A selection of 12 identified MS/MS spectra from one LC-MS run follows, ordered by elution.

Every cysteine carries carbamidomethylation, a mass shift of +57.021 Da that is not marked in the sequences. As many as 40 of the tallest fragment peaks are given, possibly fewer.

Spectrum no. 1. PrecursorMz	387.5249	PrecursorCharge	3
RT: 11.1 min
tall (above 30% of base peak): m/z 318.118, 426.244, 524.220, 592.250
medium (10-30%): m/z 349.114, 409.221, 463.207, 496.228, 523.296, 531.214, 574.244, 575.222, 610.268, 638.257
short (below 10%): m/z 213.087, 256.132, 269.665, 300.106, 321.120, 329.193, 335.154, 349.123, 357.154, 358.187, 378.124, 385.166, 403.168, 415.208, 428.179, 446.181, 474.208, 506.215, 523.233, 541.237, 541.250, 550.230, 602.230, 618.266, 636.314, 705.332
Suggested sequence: DRDHNPPGPR
Confidence: 90%
Competing matches: -
Molecular formula: C47H73N19O16; Mass error: +4.0 ppm; Matched intensity: 33%; Protein's organism: Caulobacter vibrioides
Marked peaks:
y3 329.193
y4-NH3 409.221
y4 426.244
a4 496.228
b4-H2O 506.215
int(RDHN) 523.233
y5 523.296
b4 524.220
a5 610.268
b5 638.257

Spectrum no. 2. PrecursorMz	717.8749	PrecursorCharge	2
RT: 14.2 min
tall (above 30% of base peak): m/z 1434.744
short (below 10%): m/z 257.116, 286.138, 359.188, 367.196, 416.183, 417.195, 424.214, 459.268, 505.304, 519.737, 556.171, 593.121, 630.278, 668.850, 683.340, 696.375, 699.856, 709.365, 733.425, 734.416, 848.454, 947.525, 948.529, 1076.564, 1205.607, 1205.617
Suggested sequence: TKEEVDEVKTTR
Confidence: 99%
Competing matches: -
Molecular formula: C59H103N17O24; Mass error: -0.7 ppm; Matched intensity: 85%; Protein's organism: Caulobacter vibrioides
Marked peaks:
b3 359.188
b7++ 416.183
y4 505.304
precursor-NH3++ 709.365
y6 733.425
y7 848.454
y8 947.525
y9 1076.564
y10 1205.607
precursor 1434.744

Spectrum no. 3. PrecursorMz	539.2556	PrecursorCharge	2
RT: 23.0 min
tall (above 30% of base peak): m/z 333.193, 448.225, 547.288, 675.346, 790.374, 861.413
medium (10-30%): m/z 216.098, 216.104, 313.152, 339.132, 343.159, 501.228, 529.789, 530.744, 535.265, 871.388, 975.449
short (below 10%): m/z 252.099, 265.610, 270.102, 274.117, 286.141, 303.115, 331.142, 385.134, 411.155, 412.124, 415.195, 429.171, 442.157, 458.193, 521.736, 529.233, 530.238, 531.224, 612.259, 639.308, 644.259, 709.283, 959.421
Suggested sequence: TNADGAVDWK with an M+1 precursor
Confidence: 90%
Competing matches: -
Molecular formula: C46H69N13O17; Matched intensity: 63%
Marked peaks:
b2 216.098
int(AVD) 286.141
y2 333.193
int(DGAV) 343.159
b4-NH3 385.134
b5-NH3 442.157
precursor-NH3++ 530.238
precursor-NH3++ 13C 530.744
y4 547.288
b7-NH3 612.259
y6 675.346
y7 790.374
y8 861.413
y9 975.449

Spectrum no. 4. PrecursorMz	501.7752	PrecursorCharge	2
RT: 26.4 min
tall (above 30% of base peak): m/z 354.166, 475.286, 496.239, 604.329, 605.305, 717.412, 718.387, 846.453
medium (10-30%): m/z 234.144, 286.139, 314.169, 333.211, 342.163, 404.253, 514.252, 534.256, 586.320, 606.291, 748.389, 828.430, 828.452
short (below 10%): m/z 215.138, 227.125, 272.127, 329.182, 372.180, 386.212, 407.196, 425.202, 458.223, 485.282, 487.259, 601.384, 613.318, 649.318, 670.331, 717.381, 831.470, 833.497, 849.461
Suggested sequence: GVELEAAVSK
Confidence: 99%
Competing matches: -
Molecular formula: C43H75N11O16; Mass error: -3.5 ppm; Matched intensity: 58%; Protein's organism: Caulobacter vibrioides
Marked peaks:
y2 234.144
b3 286.139
int(LEA) 314.169
int(AAVS) 329.182
y3 333.211
y4 404.253
y5 475.286
y6-H2O 586.320
y6 604.329
b7 670.331
y7 717.412
y8-H2O 828.452
y8 846.453

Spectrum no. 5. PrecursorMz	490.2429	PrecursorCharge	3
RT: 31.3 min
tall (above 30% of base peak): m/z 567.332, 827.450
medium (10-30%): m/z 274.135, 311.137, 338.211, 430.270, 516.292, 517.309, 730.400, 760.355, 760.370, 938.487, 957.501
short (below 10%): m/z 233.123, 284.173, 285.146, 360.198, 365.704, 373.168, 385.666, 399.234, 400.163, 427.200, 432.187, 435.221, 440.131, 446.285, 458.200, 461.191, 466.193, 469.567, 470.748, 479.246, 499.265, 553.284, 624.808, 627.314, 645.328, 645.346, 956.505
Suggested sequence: TTYFEPYHAALR
Confidence: 90%
Competing matches: -
Molecular formula: C69H97N17O19; Mass error: -5.3 ppm; Matched intensity: 50%; Protein's organism: Caulobacter vibrioides
Marked peaks:
y5++ 284.173
int(YF) 311.137
y6++ 365.704
y4 430.270
y5 567.332
y10-H2O++ 624.808
y6 730.400
y7 827.450
y8-H2O 938.487
y8 956.505
y8 13C 957.501

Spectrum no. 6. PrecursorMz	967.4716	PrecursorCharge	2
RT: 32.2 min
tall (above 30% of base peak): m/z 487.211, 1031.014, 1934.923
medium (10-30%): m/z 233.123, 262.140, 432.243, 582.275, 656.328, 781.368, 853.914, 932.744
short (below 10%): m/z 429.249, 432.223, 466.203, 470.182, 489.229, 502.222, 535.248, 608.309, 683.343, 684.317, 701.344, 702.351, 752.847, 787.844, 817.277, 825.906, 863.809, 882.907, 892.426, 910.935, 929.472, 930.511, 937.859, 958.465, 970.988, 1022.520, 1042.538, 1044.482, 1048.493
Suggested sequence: IDGSNLTGQGVNTNMGLDK
Confidence: 90%
Competing matches: -
Molecular formula: C78H132N24O31S; Mass error: +3.9 ppm; Matched intensity: 23%; Protein's organism: Caulobacter vibrioides
Marked peaks:
y2 262.140
y4 432.243
b5-NH3 470.182
b5 487.211
b7-H2O 683.343
b7-NH3 684.317
b7 701.344
y8 892.426
y18++ 910.935
precursor-H2O++ 958.465
y10 1048.493

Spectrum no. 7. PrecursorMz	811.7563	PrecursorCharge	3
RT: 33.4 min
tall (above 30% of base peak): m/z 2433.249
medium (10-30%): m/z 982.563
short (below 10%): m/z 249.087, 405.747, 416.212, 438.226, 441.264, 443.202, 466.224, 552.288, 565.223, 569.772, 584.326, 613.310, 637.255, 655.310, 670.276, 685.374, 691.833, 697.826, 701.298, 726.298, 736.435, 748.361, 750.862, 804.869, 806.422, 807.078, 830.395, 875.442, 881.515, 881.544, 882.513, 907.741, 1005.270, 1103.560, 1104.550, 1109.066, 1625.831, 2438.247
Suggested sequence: NASRPSVYLDYNATAPLRPEAK
Confidence: 90%
Competing matches: -
Molecular formula: C107H169N31O34; Mass error: +0.9 ppm; Matched intensity: 56%; Protein's organism: Caulobacter vibrioides
Marked peaks:
y7++ 405.747
b8++ 438.226
y8++ 441.264
b10++ 552.288
y11++ 584.326
b6 613.310
b8 875.442
y8 881.515
y9 982.563
b10 1103.560
precursor 2433.249

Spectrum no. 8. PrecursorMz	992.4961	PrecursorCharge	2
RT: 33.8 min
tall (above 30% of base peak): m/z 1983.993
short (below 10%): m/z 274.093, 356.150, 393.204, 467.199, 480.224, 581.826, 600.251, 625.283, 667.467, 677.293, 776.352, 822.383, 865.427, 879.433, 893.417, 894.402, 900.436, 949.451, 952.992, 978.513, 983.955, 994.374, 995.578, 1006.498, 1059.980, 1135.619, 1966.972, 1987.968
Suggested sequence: AIASGHNDLVIAGGVESMSR
Confidence: 90%
Competing matches: -
Molecular formula: C82H138N26O29S; Mass error: -3.4 ppm; Matched intensity: 73%
Marked peaks:
y4 480.224
b12++ 581.826
y8 822.383
b9 879.433
y9 893.417
y18++ 900.436
b10 978.513
y10 1006.498
precursor 1983.993

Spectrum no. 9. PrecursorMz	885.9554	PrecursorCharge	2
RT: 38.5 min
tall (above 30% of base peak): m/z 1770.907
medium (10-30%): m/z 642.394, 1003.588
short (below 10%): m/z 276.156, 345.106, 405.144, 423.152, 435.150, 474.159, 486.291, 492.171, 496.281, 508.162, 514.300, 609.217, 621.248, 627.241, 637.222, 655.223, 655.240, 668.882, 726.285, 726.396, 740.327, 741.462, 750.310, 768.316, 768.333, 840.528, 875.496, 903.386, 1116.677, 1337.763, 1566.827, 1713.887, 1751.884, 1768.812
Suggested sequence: GFDDGYLYVVRPIEK
Confidence: 99%
Competing matches: -
Molecular formula: C83H123N19O24; Mass error: -1.5 ppm; Matched intensity: 87%; Protein's organism: Caulobacter vibrioides
Marked peaks:
y2 276.156
b4 435.150
b5-H2O 474.159
y4 486.291
b5 492.171
a6 627.241
b6-H2O 637.222
y5 642.394
b6 655.240
y11++ 668.882
y12++ 726.396
a7 740.327
y6 741.462
b7-H2O 750.310
b7 768.316
y7 840.528
y8 1003.588
y9 1116.677
y13 1566.827
y14 1713.887
precursor 1770.907

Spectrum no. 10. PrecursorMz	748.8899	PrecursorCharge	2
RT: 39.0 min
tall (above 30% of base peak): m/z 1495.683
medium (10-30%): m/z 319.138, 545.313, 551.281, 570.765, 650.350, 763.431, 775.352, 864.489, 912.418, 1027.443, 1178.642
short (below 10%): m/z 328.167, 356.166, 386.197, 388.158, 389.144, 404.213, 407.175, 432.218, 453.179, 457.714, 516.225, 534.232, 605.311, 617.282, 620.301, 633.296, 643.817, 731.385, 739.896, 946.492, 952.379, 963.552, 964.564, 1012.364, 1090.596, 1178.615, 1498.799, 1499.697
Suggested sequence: NGFSQVTIVFQEK
Confidence: 99%
Competing matches: -
Molecular formula: C68H105N17O21; Mass error: -1.2 ppm; Matched intensity: 38%; Protein's organism: Caulobacter vibrioides
Marked peaks:
b3 319.138
y3-H2O 386.197
b4-H2O 388.158
b4-NH3 389.144
y3 404.213
b5-H2O 516.225
b5 534.232
y4 551.281
b6 633.296
y5 650.350
precursor-H2O++ 739.896
y6 763.431
y7 864.489
b9 946.492
y8 963.552
y10 1178.642

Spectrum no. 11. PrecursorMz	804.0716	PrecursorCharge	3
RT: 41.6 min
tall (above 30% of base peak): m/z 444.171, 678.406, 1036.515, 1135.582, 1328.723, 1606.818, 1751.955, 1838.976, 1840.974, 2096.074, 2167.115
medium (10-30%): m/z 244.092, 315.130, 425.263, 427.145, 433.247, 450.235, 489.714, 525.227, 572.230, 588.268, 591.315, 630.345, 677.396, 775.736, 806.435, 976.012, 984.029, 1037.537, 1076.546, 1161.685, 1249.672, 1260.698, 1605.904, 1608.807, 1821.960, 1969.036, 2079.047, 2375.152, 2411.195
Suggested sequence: DQAEQSATFALLVDNEPGVLHR
Confidence: 90%
Competing matches: -
Molecular formula: C104H164N30O36; Mass error: +0.2 ppm; Matched intensity: 61%; Protein's organism: Caulobacter vibrioides
Marked peaks:
b2 244.092
b3 315.130
y3 425.263
b4-NH3 427.145
int(TFAL) 433.247
b4 444.171
b5 572.230
y6 678.406
y18++ 984.029
y9 1036.515
y10 1135.582
y16 1751.955
y17-NH3 1821.960
y17 1838.976
y19-NH3 2079.047
y19 2096.074
y20 2167.115

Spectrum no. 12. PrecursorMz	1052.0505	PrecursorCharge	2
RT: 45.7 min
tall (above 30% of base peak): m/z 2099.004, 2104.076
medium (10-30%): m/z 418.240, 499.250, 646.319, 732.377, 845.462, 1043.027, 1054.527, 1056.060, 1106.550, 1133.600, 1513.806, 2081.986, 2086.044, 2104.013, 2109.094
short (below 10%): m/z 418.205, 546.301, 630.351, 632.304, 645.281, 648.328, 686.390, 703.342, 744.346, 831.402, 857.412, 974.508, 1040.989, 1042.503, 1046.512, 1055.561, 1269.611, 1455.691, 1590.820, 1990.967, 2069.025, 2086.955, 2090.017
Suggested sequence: TVEEEGVLIENFLLVEGGR
Confidence: 90%
Competing matches: -
Molecular formula: C93H151N23O32; Mass error: -1.5 ppm; Matched intensity: 11%; Protein's organism: Caulobacter vibrioides
Marked peaks:
y4 418.205
y6 630.351
b6 645.281
b7 744.346
b8 857.412
precursor-H2O++ 1043.027
y10 1133.600

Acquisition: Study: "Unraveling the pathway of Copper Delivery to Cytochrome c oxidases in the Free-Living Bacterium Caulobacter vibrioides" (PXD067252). Origin (species): Caulobacter vibrioides NA1000. The digestion used trypsin. Analysis was carried out on timsTOF Pro.